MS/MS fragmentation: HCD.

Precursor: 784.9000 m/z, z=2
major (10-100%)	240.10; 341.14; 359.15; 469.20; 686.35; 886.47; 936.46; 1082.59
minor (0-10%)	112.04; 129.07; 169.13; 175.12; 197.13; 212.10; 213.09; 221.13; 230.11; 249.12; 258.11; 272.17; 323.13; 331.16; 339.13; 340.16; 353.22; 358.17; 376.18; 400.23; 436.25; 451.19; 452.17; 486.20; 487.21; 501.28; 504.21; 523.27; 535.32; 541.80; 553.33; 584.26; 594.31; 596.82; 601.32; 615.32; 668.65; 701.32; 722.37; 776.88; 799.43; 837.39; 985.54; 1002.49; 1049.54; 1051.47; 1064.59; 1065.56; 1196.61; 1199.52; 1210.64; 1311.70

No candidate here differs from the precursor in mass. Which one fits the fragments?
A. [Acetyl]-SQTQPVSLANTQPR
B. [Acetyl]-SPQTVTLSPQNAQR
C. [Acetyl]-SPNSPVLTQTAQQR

A

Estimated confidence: almost certain, 99%
Assignments: y1 = 175.12 | y2 = 272.17 | y3 = 400.23 | y4 = 501.28 | y5 = 615.32 | y6 = 686.35 | y7 = 799.43 | y8 = 886.47 | y9 = 985.54 | y10 = 1082.59 | y10(2+) = 541.80 | y11 = 1210.64 | y12 = 1311.70 | b2 = 258.11 | b3 = 359.15 | b4 = 487.21 | b5 = 584.26 | y10-H2O = 1064.59 | y10-NH3 = 1065.56 | y11-H2O(2+) = 596.82 | b2-H2O = 240.10 | b3-H2O = 341.14 | b4-H2O = 469.20 | a2 = 230.11 | a3 = 331.16 | int PV-CO = 169.13 | int PV = 197.13 | int QTQ-H2O = 340.16 | int QTQ = 358.17